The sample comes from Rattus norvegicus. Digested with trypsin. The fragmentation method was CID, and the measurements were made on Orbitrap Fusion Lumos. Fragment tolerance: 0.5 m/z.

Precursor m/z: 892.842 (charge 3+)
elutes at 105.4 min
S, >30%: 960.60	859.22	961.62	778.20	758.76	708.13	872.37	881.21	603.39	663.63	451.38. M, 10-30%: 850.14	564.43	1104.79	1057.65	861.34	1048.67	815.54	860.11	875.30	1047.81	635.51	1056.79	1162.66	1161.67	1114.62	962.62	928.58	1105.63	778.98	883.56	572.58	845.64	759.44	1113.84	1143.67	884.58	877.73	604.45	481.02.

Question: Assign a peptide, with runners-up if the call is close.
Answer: [TMTpro]-NALPDIQSSLATGGSPDLALK[TMTpro] (99%)

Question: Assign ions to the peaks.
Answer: y1+ (451.38); y6++ (481.02); y2+ (564.43); b3+ (603.39); b3+ iso1 (604.45); y3+ (635.51); b10-H2O++ (663.63); b11++ (708.13); b12++ (758.76); b13-H2O++ (778.20); b5+ or b14++ (815.54); y5-H2O+ (845.64); b15-H2O++ (850.14); b15++ (859.22); y15++ (875.30); b6+ (928.58); y6+ (960.60); y6+ iso1 (961.62); y7+ (1047.81); b7+ (1056.79); y8+ (1104.79); y8+ iso1 (1105.63); b20++ (1113.84); b8+ (1143.67); y9+ (1161.67)

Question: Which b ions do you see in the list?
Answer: b3, b6, b7, b8, b11, b12, b15 and b20.